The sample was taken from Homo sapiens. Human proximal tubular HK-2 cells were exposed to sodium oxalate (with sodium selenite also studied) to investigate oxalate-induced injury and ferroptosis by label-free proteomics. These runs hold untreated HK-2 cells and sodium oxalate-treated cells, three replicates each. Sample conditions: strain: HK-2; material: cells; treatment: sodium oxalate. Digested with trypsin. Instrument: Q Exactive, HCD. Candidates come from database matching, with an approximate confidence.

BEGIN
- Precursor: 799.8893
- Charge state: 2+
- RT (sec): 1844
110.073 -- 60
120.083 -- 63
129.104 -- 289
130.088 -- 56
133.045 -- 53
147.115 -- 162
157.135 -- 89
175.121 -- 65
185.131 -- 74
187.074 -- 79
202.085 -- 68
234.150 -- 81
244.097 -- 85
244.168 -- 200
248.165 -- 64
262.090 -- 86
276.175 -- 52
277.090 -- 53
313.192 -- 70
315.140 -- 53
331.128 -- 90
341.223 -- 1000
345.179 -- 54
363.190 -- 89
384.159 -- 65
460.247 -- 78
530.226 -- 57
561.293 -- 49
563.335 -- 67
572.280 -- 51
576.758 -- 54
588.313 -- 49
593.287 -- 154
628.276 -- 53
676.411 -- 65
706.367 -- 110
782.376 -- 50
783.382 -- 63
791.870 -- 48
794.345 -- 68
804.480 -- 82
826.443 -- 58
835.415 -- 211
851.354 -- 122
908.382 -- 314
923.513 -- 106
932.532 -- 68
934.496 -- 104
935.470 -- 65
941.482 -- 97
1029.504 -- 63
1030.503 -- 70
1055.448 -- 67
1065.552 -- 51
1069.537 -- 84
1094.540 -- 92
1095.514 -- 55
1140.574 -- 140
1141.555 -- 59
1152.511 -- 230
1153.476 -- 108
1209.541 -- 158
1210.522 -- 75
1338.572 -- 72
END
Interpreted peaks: 341.223 -> y3, 129.104 -> y1-H2O, 244.168 -> y2, 147.115 -> y1, 1140.574 -> y10, 941.482 -> y8, 331.128 -> b4, 244.097 -> internal GGE, 1069.537 -> y9, 1338.572 -> b13-NH3, 202.085 -> b3, 826.443 -> y7, 530.226 -> b6, 130.088 -> y1-NH3
Likeliest peptide: SGGEQAQDWDALPPK (0.99)
Modified residues: none
Monoisotopic mass: 1597.7372 Da
Matched intensity: 37%
Backbone bonds with an ion: 9 of 14
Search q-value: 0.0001
From protein: Ribosomal RNA small subunit methyltransferase NEP1 (EMG1, Q92979)
Residues: 14-28
Taxon: Homo sapiens
Residues whose order the peaks leave open: S1-G3, W9-L12